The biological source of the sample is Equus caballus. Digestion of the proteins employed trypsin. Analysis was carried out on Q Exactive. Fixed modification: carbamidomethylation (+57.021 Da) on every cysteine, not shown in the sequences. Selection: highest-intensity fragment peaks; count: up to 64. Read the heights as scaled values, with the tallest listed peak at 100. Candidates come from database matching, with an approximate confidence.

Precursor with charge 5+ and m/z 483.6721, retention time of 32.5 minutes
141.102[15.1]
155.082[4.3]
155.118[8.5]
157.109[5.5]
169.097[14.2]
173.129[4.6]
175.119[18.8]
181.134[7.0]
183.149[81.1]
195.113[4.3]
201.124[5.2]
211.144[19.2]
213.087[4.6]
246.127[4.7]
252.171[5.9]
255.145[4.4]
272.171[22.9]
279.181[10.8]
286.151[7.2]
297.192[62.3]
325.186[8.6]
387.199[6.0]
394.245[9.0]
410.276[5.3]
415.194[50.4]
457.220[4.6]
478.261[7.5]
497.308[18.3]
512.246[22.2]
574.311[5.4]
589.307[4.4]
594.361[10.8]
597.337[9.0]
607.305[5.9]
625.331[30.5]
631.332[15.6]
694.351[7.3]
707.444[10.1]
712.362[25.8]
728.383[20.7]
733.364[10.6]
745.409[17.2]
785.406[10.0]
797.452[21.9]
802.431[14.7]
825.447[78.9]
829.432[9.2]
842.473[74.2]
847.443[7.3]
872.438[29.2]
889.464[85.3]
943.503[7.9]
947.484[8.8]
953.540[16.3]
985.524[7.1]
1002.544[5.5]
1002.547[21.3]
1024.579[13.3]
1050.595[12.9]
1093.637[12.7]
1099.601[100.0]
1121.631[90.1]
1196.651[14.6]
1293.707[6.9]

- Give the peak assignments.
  {"internal PA-CO": 141.102, "internal GP": 155.082, "y_1-H2O+": 157.109, "internal PA": 169.097, "internal LS-CO": 173.129, "y_1+": 175.119, "internal PL-CO": 183.149, "internal PP": 195.113, "internal LS": 201.124, "internal PL": 211.144, "y_2-NH3+": 255.145, "y_2+": 272.171, "b_2+": 286.151, "internal KPA": 297.192, "a_3+": 387.199, "internal KPAP": 394.245, "internal LKPA": 410.276, "b_3+": 415.194, "b_4+": 512.246, "y_4-NH3+": 574.311, "y_17+++": 597.337, "b_5+": 625.331, "y_5-NH3+": 631.332, "b_6-H2O+": 694.351, "b_6+": 712.362, "y_6-NH3+": 728.383, "y_6+": 745.409, "y_7-NH3+": 785.406, "a_7+": 797.452, "y_7+": 802.431, "b_7+": 825.447, "y_8-NH3+": 872.438, "y_8+": 889.464, "b_8+": 953.540, "y_9-NH3+": 985.524, "y_9+": 1002.547, "b_9+": 1050.595, "a_10+": 1093.637, "y_10+": 1099.601, "b_10+": 1121.631, "y_11+": 1196.651, "y_12+": 1293.707}

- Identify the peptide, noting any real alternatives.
  REEPLSLKPAPPPISGPGYRPR
Reliability: 0.99

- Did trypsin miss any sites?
  1, located after R1.

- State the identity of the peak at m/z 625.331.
  For m/z 625.331, the assignment is b_5+: the first 5 residues (REEPL), charge 1+.

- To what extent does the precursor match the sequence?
  Using the theoretical m/z of 483.6719, one obtains an error of +0.5 ppm.

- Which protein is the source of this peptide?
  Fibrinogen beta chain (FGB, F6PH38), residues 57 to 78.